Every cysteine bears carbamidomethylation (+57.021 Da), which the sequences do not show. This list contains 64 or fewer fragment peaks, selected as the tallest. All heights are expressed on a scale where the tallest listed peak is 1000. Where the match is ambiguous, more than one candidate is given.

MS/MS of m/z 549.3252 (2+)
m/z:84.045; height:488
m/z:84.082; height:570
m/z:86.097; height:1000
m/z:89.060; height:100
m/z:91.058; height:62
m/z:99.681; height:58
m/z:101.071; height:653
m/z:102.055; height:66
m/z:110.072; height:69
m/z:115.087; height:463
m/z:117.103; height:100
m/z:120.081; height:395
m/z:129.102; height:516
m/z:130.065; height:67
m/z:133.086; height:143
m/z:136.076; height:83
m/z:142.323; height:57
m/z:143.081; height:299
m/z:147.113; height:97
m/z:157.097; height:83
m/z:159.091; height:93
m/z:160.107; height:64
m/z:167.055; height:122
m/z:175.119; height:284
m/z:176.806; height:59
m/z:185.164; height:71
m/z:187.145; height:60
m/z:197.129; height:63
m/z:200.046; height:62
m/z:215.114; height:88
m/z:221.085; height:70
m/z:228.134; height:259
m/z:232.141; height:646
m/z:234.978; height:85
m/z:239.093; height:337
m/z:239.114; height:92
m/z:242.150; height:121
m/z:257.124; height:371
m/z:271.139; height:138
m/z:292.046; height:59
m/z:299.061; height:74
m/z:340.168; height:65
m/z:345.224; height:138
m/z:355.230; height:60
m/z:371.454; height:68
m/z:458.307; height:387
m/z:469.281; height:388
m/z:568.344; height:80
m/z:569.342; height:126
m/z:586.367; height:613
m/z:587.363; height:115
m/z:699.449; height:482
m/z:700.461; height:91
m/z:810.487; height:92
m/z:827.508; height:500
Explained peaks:
175.12 y1+
232.14 y2+
345.22 y3+
458.31 y4+
586.37 y5+
699.45 y6+
827.51 y7+
143.08 b1+
271.14 b2+
215.11 y2-NH3+
569.34 y5-NH3+
810.49 y7-NH3+
115.09 a1+
242.15 internal QI
257.12 internal QQ
84.05 immonium Q-NH3
86.10 immonium L/I
101.07 immonium Q
Candidates:
1. [+43.0058]-VQQIQLLGR (very high)
PTMs: carbamylation on the N-terminus
Formula: C47H84N16O14
Calculated monoisotopic mass: 1096.6353 Da
Error: +0.5 ppm
Backbone bonds with an ion: 8 of 8
Species: Homo sapiens

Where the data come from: The sample was sourced from Homo sapiens. Sample conditions: material: lung tissue; clinical group: lung squamous cell carcinoma tumor; method: label-free LC-MS/MS, Q Exactive, basic reversed-phase fractionation; fraction: bRPLC fraction 12. Digestion of the proteins employed trypsin. MS2 fragmentation method: HCD.